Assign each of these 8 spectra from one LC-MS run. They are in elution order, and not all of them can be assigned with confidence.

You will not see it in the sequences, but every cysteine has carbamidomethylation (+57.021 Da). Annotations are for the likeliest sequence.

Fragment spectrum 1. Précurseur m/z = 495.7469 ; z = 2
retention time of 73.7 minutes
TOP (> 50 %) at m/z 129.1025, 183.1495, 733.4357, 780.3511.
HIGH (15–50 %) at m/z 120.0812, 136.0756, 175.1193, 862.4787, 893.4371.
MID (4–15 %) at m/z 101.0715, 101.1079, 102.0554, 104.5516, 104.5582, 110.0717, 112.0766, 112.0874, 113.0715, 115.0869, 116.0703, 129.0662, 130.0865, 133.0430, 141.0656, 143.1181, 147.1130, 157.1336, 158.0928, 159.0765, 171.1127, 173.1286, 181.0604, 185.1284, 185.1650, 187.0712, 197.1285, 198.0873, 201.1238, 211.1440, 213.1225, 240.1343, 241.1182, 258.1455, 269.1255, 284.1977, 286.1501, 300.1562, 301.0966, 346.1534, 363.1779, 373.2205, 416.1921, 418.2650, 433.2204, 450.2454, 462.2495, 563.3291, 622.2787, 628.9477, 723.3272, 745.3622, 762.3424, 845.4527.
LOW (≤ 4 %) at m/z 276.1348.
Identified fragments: no ion series assigned
Best match: not identified
Measured neutral mass: 989.479 Da

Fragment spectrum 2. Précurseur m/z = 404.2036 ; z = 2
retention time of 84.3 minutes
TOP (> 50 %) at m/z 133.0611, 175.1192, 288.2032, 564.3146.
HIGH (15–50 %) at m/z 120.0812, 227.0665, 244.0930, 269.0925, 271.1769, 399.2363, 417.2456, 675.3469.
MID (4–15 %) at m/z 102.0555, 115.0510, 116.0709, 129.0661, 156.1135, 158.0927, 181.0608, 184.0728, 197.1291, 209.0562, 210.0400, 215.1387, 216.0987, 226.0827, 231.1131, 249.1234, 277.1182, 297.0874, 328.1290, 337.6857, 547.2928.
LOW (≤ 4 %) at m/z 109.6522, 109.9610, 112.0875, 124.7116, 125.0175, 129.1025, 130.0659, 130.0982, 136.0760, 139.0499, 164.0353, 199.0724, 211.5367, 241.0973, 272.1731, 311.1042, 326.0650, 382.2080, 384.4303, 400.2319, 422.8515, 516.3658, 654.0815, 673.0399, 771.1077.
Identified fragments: no ion series assigned
Best match: no peptide assigned
Measured neutral mass: 806.393 Da

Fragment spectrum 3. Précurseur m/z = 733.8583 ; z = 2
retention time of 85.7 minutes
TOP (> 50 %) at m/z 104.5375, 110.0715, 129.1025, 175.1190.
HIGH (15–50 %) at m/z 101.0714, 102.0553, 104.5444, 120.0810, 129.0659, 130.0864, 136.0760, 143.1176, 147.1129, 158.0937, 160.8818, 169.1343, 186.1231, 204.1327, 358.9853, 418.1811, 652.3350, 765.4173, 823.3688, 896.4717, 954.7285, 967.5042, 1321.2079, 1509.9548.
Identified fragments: 147.11 y1 +K | 652.34 y5 | 765.42 y6 +I | 896.47 y7 +M | 967.50 y8 +A | 129.07 b2 +AG | 129.10 y1-H2O | 130.09 y1-NH3 | 101.07 a2 | 136.08 immonium Y
Best match: AGADGQAMIDAYRK [90%]
Modified residues: none; Measured neutral mass: 1465.702 Da

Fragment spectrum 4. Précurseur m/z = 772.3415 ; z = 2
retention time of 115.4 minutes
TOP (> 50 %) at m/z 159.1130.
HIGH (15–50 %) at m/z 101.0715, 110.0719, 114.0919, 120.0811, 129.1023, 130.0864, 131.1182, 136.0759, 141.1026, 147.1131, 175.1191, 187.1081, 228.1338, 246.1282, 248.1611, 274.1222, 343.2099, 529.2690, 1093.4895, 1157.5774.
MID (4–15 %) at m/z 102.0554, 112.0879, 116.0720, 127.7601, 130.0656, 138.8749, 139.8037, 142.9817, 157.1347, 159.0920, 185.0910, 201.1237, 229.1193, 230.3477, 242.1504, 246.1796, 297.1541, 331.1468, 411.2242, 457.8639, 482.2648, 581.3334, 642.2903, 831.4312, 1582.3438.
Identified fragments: 175.12 y1 +R | 343.21 y3 +PA | 529.27 y5 +GE | 274.12 b2 +LC | 246.13 a2 | 102.06 immonium E | 112.09 immonium R-NH3 | 136.08 immonium Y
Best match: LCLGCM(ox)TYGEPAR [45%]
Measured neutral mass: 1542.668 Da

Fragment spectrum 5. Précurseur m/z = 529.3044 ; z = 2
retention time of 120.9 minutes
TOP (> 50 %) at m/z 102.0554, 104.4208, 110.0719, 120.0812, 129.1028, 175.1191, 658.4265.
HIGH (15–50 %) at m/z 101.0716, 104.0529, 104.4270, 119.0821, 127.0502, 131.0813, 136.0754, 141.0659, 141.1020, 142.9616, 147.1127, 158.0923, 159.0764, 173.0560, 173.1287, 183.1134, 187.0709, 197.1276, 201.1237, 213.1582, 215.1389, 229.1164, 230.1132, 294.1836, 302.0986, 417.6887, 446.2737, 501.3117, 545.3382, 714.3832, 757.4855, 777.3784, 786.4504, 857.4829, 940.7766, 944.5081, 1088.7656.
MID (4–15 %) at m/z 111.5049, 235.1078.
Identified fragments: 175.12 y1 +R | 786.45 y7 | 857.48 y8 +A | 944.51 y9 +S | 201.12 b2 +LS | 158.09 y1-NH3 | 183.11 b2-H2O | 173.13 a2 | 101.07 immonium Q | 102.06 immonium E
Best match: LSAGELQALR [80%]
Measured neutral mass: 1056.594 Da
Apparently also in the isolation window: GDEVIVLTGR [z=2] - 173.06 b2 | 302.10 b3 | 446.27 y4 | 545.34 y5 | 658.43 y6

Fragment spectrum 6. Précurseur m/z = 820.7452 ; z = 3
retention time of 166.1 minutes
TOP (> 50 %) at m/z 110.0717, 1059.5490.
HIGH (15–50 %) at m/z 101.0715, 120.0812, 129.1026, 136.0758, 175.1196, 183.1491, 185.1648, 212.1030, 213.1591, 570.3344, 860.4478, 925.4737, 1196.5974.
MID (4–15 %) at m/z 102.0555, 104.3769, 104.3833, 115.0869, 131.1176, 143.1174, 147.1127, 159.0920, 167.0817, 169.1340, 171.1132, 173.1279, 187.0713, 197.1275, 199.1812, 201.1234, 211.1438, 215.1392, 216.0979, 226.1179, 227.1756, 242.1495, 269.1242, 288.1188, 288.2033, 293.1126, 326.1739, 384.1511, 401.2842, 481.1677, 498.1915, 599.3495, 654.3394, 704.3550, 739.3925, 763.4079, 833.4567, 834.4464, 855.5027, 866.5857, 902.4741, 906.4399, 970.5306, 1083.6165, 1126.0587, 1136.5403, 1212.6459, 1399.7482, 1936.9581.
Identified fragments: 175.12 y1 +R | 599.35 y5 | 833.46 y7 +AY | 1059.55 y9 +PE | 1196.60 y10 +H | 925.47 y17++ | 211.14 b2 +IP | 183.15 a2 | 269.12 PNG internal | 384.15 PNGD internal | 498.19 PNGDN internal | 102.06 immonium E | 110.07 immonium H | 136.08 immonium Y
Best match: IPNGDNPLDASAVHPEAYPVVER [90%]
Modified residues: none; Measured neutral mass: 2459.214 Da

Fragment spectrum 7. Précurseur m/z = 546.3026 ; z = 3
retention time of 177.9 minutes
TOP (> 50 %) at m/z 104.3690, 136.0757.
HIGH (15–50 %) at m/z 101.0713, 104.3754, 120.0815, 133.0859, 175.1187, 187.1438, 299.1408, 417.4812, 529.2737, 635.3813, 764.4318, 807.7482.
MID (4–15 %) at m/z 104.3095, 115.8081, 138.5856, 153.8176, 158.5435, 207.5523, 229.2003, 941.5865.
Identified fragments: no ion series assigned
Best match: no peptide assigned
Measured neutral mass: 1635.886 Da

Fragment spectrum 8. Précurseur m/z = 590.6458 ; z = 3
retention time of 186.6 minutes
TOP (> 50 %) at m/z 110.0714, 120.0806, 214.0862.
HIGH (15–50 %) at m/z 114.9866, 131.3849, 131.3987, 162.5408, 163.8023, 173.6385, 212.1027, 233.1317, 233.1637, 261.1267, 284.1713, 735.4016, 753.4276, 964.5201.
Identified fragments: 284.17 y2 +HK | 753.43 y6 | 964.52 y8 +PN | 735.40 y6-H2O | 233.16 a2 | 212.10 PN internal | 233.13 M(ox)L-CO internal | 261.13 M(ox)L internal | 110.07 immonium H | 120.08 immonium F
Best match: IFM(ox)LDGLPNLQDLHK [60%]
Measured neutral mass: 1768.916 Da

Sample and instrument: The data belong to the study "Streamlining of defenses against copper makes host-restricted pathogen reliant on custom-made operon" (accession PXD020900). Species of origin: Bordetella bronchiseptica. Conditions of this sample: material: cells; medium: Stainer-Scholte medium. Proteins were subjected to digestion with trypsin. The peptides were measured on Q Exactive.